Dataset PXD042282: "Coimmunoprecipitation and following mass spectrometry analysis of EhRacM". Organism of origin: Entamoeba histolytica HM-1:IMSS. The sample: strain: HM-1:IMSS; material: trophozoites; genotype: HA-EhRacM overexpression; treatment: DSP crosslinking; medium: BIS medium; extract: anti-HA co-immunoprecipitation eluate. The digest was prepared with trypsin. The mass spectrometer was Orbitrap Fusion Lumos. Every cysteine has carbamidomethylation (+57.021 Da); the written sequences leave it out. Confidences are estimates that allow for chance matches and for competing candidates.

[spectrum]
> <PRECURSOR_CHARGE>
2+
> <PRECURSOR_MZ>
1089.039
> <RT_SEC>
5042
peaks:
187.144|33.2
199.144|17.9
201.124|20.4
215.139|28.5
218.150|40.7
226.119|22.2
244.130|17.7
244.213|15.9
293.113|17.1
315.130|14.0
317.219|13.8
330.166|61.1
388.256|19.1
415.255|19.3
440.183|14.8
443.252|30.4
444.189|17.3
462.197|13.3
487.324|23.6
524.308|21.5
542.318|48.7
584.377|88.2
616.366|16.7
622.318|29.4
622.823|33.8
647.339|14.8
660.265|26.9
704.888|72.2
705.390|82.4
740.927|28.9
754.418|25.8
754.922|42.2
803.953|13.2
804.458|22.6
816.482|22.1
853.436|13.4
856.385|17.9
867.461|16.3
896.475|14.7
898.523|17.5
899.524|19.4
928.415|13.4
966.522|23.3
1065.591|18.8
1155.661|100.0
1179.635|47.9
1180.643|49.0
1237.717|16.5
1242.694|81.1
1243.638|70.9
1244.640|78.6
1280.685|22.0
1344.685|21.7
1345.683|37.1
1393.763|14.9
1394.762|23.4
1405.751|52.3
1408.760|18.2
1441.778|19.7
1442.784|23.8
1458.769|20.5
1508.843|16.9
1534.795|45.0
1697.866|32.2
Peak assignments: 487.324 y(4) | 616.366 y(5) | 816.482 y(7) | 1155.661 y(10) | 1242.694 y(11) | 1405.751 y(12) | 1534.795 y(13) | 1697.866 y(14) | 315.130 b(4)-H2O | 462.197 b(5)-H2O | 440.183 internal FYE
Proposed peptide: ASSSFYEYSPELSLENIIK
ID confidence: 90%
Modifications: none | Matched intensity: 21% | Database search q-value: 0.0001 | Source protein: Rap-GAP domain-containing protein (EHI_125900, C4LVX6) | Protein positions: 736-754 | Precursor neutral mass: 2176.063 Da
Probable co-eluting peptide: TLDIVIKDPQIDGVVVVLTPQAM[Oxidation]TDPVAVAK/3 at m/z 1087.94, with 215.139 b(2) | 218.150 y(2) | 317.219 y(3) | 330.166 b(3) | 388.256 y(4) | 443.252 b(4) | 542.318 b(5) | 584.377 y(6) | 898.523 b(8) | 1243.638 y(12) | 1344.685 y(13) | 1408.760 b(13)